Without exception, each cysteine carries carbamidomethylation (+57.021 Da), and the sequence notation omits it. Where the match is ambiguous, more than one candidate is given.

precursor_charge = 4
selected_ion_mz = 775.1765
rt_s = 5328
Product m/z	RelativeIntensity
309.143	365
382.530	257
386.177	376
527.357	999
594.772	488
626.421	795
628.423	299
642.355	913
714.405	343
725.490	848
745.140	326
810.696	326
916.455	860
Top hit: VYDTSSQPLAALLTQAQQDGATLVVGPLLK
Confidence: low
Measured neutral mass: 3096.677 Da
Fragment ions: 527.357 -> y5 | 626.421 -> y6 | 725.490 -> y7

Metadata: Digestion protease: trypsin. Acquired on Q Exactive HF with HCD.